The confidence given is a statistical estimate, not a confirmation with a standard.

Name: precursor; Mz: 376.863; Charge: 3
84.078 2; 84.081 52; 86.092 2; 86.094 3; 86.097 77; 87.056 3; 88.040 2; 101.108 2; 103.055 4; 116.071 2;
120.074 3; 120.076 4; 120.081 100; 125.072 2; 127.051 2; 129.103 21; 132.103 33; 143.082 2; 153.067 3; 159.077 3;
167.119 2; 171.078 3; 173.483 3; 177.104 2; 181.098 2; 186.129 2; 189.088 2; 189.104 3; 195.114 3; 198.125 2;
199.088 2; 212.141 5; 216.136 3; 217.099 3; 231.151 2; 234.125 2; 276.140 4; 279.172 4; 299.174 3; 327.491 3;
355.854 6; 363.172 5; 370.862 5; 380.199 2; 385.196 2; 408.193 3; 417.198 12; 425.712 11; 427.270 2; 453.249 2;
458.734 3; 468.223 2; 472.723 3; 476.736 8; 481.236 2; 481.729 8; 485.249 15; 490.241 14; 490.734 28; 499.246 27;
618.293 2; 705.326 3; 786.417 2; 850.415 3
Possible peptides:
1. KM[Oxidation]SKSTGNFL	probable
Modified residues: oxidation on M2
Molecular formula: C48H81N13O16S
Calculated mass: 1127.5645 Da
Cleavages seen: 4 of 9
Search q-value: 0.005
Species: Homo sapiens
Observed mass: 1127.567 Da
Ions assigned: 84.081: imm. K-NH3 | 86.097: imm. L/I | 87.056: imm. N | 101.108: a1 | 120.081: imm. F | 132.103: y1 | 159.077: int(TG) | 171.078: int(ST-H2O) | 189.088: int(ST) | 198.125: int(SK-H2O) | 212.141: b2-CH4SO | 216.136: int(SK) | 276.140: b2 | 279.172: y2 | 299.174: b3-CH4SO | 363.172: b3 | 370.862: precursor-H2O+++ | 417.198: b8-NH3++ | 425.712: b8++ | 427.270: b4-CH4SO | 490.241: b9-H2O++ | 490.734: b9-NH3++ | 499.246: b9++ | 786.417: b8-CH4SO | 850.415: b8

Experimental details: Species sampled: Homo sapiens. The sample: run type: fraction series; strain: SK-N-MC expressing HLA-A*02:01; material: cells; health: Ewing sarcoma; treatment: interferon gamma; dose: 100 IU/mL; time: 24 h; extract: HLA class I peptides (bb7.2 immunoprecipitation); fraction: 7. The peptides were not produced by a protease digestion step. Fragment spectra were generated by HCD and measured on Orbitrap Fusion.